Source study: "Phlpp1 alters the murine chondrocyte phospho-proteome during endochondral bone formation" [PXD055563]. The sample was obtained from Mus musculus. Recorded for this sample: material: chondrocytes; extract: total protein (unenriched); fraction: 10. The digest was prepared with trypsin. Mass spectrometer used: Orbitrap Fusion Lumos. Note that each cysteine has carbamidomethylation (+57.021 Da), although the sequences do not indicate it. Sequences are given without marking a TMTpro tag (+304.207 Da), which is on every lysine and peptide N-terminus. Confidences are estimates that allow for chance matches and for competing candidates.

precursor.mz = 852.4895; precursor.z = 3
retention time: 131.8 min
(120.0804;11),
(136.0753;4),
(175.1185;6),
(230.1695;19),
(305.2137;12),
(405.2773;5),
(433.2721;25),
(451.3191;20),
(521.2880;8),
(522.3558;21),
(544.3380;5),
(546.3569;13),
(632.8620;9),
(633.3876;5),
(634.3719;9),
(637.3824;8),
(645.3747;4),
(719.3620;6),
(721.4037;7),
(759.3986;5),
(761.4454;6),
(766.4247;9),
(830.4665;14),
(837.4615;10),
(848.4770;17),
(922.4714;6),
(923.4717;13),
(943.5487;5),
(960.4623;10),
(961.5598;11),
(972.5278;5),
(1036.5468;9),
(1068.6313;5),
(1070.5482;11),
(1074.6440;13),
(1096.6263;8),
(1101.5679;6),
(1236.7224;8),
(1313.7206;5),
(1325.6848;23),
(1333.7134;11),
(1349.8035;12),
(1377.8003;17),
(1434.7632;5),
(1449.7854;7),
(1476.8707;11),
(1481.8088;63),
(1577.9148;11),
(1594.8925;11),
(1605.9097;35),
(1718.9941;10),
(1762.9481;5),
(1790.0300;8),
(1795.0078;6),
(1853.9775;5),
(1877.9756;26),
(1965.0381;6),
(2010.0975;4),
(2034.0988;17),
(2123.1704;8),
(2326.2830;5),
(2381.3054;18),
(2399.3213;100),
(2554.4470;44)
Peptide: QLSQSLLPAIVELAEDAK + a sodium ion in place of a proton (+21.982 Da) (site open), 90%
Neutral mass: 2554.447 Da
Ion assignments: {"cleaved tag": 305.2137, "a1": 405.2773, "b1": 433.2721, "y1": 451.3191, "y2": 522.3558, "b2": 546.3569, "b3": 633.3876, "y3": 637.3824, "b4": 761.4454, "y4": 766.4247, "b5-H2O": 830.4665, "y5": 837.4615, "b5": 848.4770, "b6-H2O": 943.5487, "b6": 961.5598, "b7": 1074.6440, "y7": 1101.5679, "y9": 1313.7206, "y11": 1481.8088, "a12": 1577.9148, "y12": 1594.8925, "b12": 1605.9097, "b13": 1718.9941, "b14": 1790.0300, "y14": 1795.0078, "y16": 2010.0975, "b16": 2034.0988, "y17": 2123.1704}